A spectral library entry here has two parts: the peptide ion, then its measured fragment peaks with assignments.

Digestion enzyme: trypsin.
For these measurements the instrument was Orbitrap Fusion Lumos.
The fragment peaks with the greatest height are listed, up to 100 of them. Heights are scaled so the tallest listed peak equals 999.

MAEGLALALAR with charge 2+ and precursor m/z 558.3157
102.055  37 [imm. E]
104.053  243 [imm. M]
130.068  150
155.081  20
157.133  15 [internal LA-CO]
158.063  27
169.060  15 [internal EG-H2O]
172.115  13
173.092  32 [internal AE-CO]
175.090  585 [a2]
175.117  112 [y1]
178.212  13
185.128  29 [internal LA]
187.071  43 [internal EG]
201.087  81 [internal AE]
203.085  439 [b2]
213.087  17
229.129  26 [y2-NH3]
242.149  25 [internal GLA]
246.156  65 [y2]
254.149  22
256.129  17
256.165  26 [internal ALA]
258.108  126 [internal AEG]
271.148  44
282.144  39 [internal EGL-H2O]
300.154  52 [internal EGL]
325.186  30
326.171  18
332.126  111 [b3]
342.215  22 [y3-NH3]
343.196  63
353.181  76
359.240  118 [y3]
369.250  19 [internal LALA]
371.190  62 [internal AEGL]
373.190  20
389.148  93 [b4]
397.209  17
400.191  33
413.252  18 [y4-NH3]
426.230  16
430.276  376 [y4]
442.231  18
457.149  23
457.216  21
466.263  29
474.237  96 [a5]
480.245  11
484.222  12 [b5-H2O]
502.231  31 [b5]
527.326  11
528.249  12
537.306  18
543.361  475 [y5]
545.276  17 [a6]
573.266  26 [b6]
597.371  18 [y6-NH3]
614.397  999 [y6]
727.481  254 [y7]
767.477  11 [y8-NH3]
784.503  956 [y8]
895.533  104 [y9-H2O]
913.545  985 [y9]
966.570  23 [y10-H2O]
984.581  478 [y10]
994.566  17
1097.603  20
Conf.: confident, 99%

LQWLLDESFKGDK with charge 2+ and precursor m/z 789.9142
119.081  61
120.081  44 [imm. F]
129.102  196 [y1-H2O]
130.086  46 [y1-NH3]
131.118  373
147.113  112 [y1]
159.091  210 [imm. W]
174.055  129
175.119  28
183.113  95
201.123  328 [internal LD-CO]
202.049  35
208.096  70
211.107  57
214.155  30 [a2]
225.123  237 [b2-NH3]
229.118  128 [internal LD]
242.149  999 [b2]
245.076  35 [internal DE]
255.149  72
258.144  71
272.175  253 [internal WL-CO]
276.157  59
287.149  56 [internal QW-CO]
300.170  140 [internal WL]
311.171  47
312.154  82
314.096  47 [internal DES-H2O]
315.144  51 [internal QW]
319.161  184 [y3]
320.124  151
332.108  37 [internal DES]
342.202  36 [internal LLD]
348.118  79
358.160  36 [internal LDE]
375.222  88
383.207  46
410.220  28 [b3-H2O]
411.201  99 [b3-NH3]
413.252  42 [internal WLL]
415.182  35
428.228  345 [b3]
429.243  86 [y4-H2O]
445.196  35
447.187  30
447.254  197 [y4]
449.166  193
461.164  40
513.320  32 [a4]
520.249  36
524.289  28 [b4-NH3]
528.271  48
530.222  55
535.249  36
541.315  88 [b4]
548.236  72
561.287  260
564.264  26
576.306  31
592.258  33
594.325  139 [y5]
657.316  27
659.265  43
660.831  45 [y11-NH3++]
661.319  41
663.338  24
664.294  39
669.335  63 [y11++]
672.314  34
681.354  235 [y6]
690.327  207
705.334  33
772.402  48
777.378  38
779.317  45
792.387  78 [y7-H2O]
803.414  339
810.399  281 [y7]
873.415  38
892.403  93
902.484  229
907.408  79 [y8-H2O]
925.424  555 [y8]
1005.487  38
1019.508  30
1020.498  57 [y9-H2O]
1031.524  194
1038.508  860 [y9]
1133.583  43 [y10-H2O]
1151.590  527 [y10]
1191.557  53
1192.576  26
1232.573  40
1249.594  72
1319.669  41 [y11-H2O]
1320.651  24 [y11-NH3]
1337.670  734 [y11]
1350.648  71
1447.713  165 [y12-H2O]
1448.694  33 [y12-NH3]
Conf.: confident, 99%

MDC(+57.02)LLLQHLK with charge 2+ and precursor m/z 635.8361
104.053  262 [imm. M]
110.071  92 [imm. H]
123.055  72
125.070  27
129.102  70 [y1-H2O]
130.086  83 [y1-NH3]
133.043  413 [imm. C(cam)]
133.060  46
136.076  25
147.113  196 [y1]
157.133  38
174.058  61
175.119  49
185.129  51
199.107  27
199.179  23 [internal LL-CO]
201.069  107
219.079  145 [a2]
223.156  67 [internal HL-CO]
227.102  28
227.175  42 [internal LL]
229.099  19
246.126  253 [internal C(+57.02)L-CO]
247.074  248 [b2]
248.069  49 [internal DC(+57.02)-CO]
248.113  40
249.097  62
251.150  193 [internal HL]
260.196  165 [y2]
264.100  67
274.121  179 [internal C(+57.02)L]
276.064  180 [internal DC(+57.02)]
289.117  63
298.139  93
316.095  269
347.192  41
355.235  27 [internal LLQ]
361.196  29
362.183  51
379.112  99 [a3]
379.205  231 [internal LQH]
387.206  126 [internal C(+57.02)LL]
389.148  182 [internal DC(+57.02)L]
397.255  530 [y3]
401.183  64
407.104  798 [b3]
407.204  54
411.171  27
429.180  144
464.298  75
474.181  24
474.299  36
475.166  32
492.196  74 [a4]
492.292  215 [internal LLQH]
502.234  104 [internal DC(+57.02)LL]
504.288  46 [y8-NH3++]
507.302  125 [y4-H2O]
508.288  225 [y4-NH3]
520.191  141 [b4]
520.281  22
525.313  351 [y4]
574.331  21
577.382  100
587.381  62
603.361  28
605.273  45 [a5]
605.374  230
615.315  25
633.270  110 [b5]
638.397  723 [y5]
658.427  34
690.461  29
718.466  61
733.469  25
734.455  30 [y6-NH3]
737.405  20
751.481  999 [y6]
758.492  28
765.401  80
818.458  47
864.567  527 [y7]
878.493  46
880.423  64
887.469  31
920.552  34
921.555  58
993.517  38
1007.579  33
1008.560  31
1011.473  44 [b8]
1015.536  23
1016.527  61
1024.598  554 [y8]
1050.604  47
1069.537  28
1086.557  53
1139.622  454 [y9]
1147.653  102
1158.614  22
Conf.: confident, 99%

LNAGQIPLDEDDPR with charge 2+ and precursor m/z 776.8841
101.071  28 [imm. Q]
129.066  14 [internal AG]
129.102  12
158.092  23 [y1-NH3]
175.119  63 [y1]
183.112  20
186.087  63 [internal NA]
200.139  14 [a2]
211.107  19 [b2-NH3]
214.154  12
228.134  123 [b2]
229.133  11
243.109  17 [internal NAG]
254.156  17
255.146  23 [y2-NH3]
257.124  73 [internal AGQ]
260.134  14
272.171  999 [y2]
284.161  12
296.195  13
299.171  63 [b3]
311.172  24
325.186  12
326.169  13 [internal PLD]
339.166  39 [b4-NH3]
354.140  24
356.192  31 [b4]
367.233  10
370.209  23 [internal AGQI]
371.165  53 [internal NAGQ]
373.219  26
376.133  13
387.197  16 [y3]
422.202  61
439.230  25
449.214  11
450.198  30
456.260  15
461.220  15
466.246  10
467.223  61 [b5-NH3]
484.251  83 [b5]
535.285  19
552.311  35
569.340  12 [a6]
570.241  12 [internal PLDED]
580.309  23 [b6-NH3]
597.335  28 [b6]
631.266  38 [y5]
658.293  14
685.264  47 [internal PLDEDD]
746.287  16 [y6]
760.347  11
859.377  14 [y7]
956.430  534 [y8]
1069.517  78 [y9]
1254.591  25 [y11]
1255.611  17
1325.620  15 [y12]
Conf.: confident, 99%

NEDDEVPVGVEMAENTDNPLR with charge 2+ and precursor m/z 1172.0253
102.054  17 [imm. E]
136.075  13
169.133  64 [internal VP-CO]
171.077  10
175.119  59 [y1]
181.061  16
185.055  10
197.128  26 [internal VP]
199.071  13 [internal TD-H2O]
203.065  10 [internal DD-CO]
214.119  14
216.098  63 [a2]
217.081  11 [internal TD]
226.082  50 [b2-H2O]
227.065  16 [b2-NH3]
229.118  18 [internal EV]
231.060  45 [internal DD]
243.107  13
244.092  195 [b2]
245.074  68 [internal ED]
254.149  37 [internal PVG]
270.144  13
288.201  13 [y2]
297.119  13
298.139  25
314.147  26
324.083  14
325.222  51
341.107  17 [b3-H2O]
342.092  83 [b3-NH3]
344.143  20 [internal DEV]
353.219  27 [internal VPVG]
359.119  76 [b3]
360.103  98 [internal EDD]
368.228  21 [y3-NH3]
370.088  31
385.255  83 [y3]
413.166  29
421.097  15
438.126  16
439.110  14
441.163  18
456.136  28 [b4-H2O]
457.121  50 [b4-NH3]
459.177  33
471.138  23
474.145  157 [b4]
477.206  14
482.266  72 [y4-NH3]
489.148  36 [internal EDDE]
499.298  331 [y4]
522.153  13
528.194  23
540.258  19
550.138  16
557.186  17
558.169  30
568.156  26
575.191  29 [a5]
585.176  43 [b5-H2O]
586.162  42 [b5-NH3]
597.302  14 [y5-NH3]
603.188  185 [b5]
614.322  18 [y5]
639.232  12
657.240  35
667.221  21
674.260  19 [a6]
684.245  15 [b6-H2O]
685.241  23
702.259  48 [b6]
715.368  23 [y6]
728.390  17
812.386  13 [y7-NH3]
813.393  15
821.899  20
829.416  109 [y7]
958.459  80 [y8]
1029.492  107 [y9]
1122.485  13
1160.531  147 [y10]
1162.524  15
1272.601  12
1289.575  217 [y11]
1291.586  16
1388.639  83 [y12]
1445.665  283 [y13]
1544.758  22
1545.726  20
1623.791  15
1624.767  63 [y15-NH3]
1641.784  999 [y15]
1740.836  25
Conf.: confident, 99%

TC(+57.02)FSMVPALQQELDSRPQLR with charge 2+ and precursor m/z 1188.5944
119.081  43
120.081  45 [imm. F]
141.102  16 [internal PA-CO]
169.097  30 [internal PA]
175.119  193 [y1]
226.118  20 [internal PQ]
234.090  24 [a2]
235.107  24 [internal FS]
262.085  254 [b2]
282.181  26 [internal PAL]
288.201  22 [y2]
308.106  30 [internal C(+57.02)F]
318.144  84
348.137  33 [internal FSM-H2O]
366.150  24 [internal FSM]
377.126  31 [internal C(+57.02)FS-H2O]
395.137  37 [internal C(+57.02)FS]
409.154  97 [b3]
410.240  55 [internal PALQ]
444.137  16
447.169  19
462.146  16
465.223  22
478.174  199 [b4-H2O]
496.186  186 [b4]
496.286  26 [y4-NH3]
513.314  311 [y4]
518.206  47
533.213  65
538.299  51 [internal PALQQ]
550.232  16
551.229  117
581.223  30
591.208  28
600.346  157
609.214  147 [b5-H2O]
627.226  99 [b5]
650.312  16
652.386  22 [y5-NH3]
667.339  63 [internal PALQQE]
669.428  29
696.416  78
698.302  28 [a6]
708.283  71 [b6-H2O]
714.427  65
726.296  67 [b6]
738.439  38 [y6-H2O]
739.422  226 [y6-NH3]
742.401  20
756.446  999 [y6]
780.425  16
817.441  29 [y14-NH3++]
817.936  34 [y14-NH3++ iso1]
854.447  57 [y7-NH3]
871.476  27 [y7]
878.423  21
895.453  273
941.991  22
967.534  66 [y8-NH3]
984.546  90 [y8]
985.023  39
994.515  19
1007.452  17 [b9]
1087.539  17
1096.572  53 [y9-NH3]
1105.535  47
1106.555  29
1121.568  24
1166.591  100
1167.079  201
1174.093  31
1179.606  63
1180.092  150 [prec-NH3++]
1181.058  49
1224.622  73 [y10-NH3]
1335.672  20
1352.688  66 [y11-NH3]
1369.722  33 [y11]
1465.766  24 [y12-NH3]
1476.788  35
1494.792  88
1537.814  18
1590.847  65
1591.867  77
1608.839  38
1609.871  28
1616.851  35
1632.880  21 [y14-H2O]
1633.861  467 [y14-NH3]
1635.856  64
1650.890  706 [y14]
1732.940  46 [y15-NH3]
1749.959  102 [y15]
1863.941  16
1864.892  31
1880.994  31 [y16]
2115.091  69 [y18]
2275.154  78 [y19]
2285.160  116
2333.119  144
Conf.: confident, 99%